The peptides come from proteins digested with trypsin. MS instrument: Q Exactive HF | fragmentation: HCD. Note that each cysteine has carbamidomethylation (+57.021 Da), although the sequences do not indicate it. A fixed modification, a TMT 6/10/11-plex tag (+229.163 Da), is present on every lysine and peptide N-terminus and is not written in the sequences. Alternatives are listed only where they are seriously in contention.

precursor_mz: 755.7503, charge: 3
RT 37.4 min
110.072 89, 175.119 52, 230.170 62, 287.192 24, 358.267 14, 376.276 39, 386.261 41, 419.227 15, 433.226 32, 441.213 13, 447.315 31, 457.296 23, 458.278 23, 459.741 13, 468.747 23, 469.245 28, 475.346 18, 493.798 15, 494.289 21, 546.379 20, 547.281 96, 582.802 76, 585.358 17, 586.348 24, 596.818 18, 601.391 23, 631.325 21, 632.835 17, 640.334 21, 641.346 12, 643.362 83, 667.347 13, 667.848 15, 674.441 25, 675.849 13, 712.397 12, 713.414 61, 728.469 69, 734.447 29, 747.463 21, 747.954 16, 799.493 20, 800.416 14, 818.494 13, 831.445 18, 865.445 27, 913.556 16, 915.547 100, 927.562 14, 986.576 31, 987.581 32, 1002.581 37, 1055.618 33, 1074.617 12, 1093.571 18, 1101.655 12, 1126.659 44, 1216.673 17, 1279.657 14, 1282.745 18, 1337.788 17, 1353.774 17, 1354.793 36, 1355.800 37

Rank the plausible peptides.
TYFSHIDVSPGSAQVKA, 99%

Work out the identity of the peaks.
imm H at 110.072; cleaved tag at 230.170; b5²⁺ at 433.226; int(PGSAQ) at 441.213; y2 at 447.315; y8²⁺ at 493.798; b2 at 494.289; y3 at 546.379; b7²⁺ at 547.281; b8²⁺ at 596.818; b9-H2O²⁺ at 631.325; b9²⁺ at 640.334; b3 at 641.346; y4 at 674.441; b5 at 865.445; y8 at 986.576; y8 isotope at 987.581; y9-H2O at 1055.618; b7 at 1093.571; b9 at 1279.657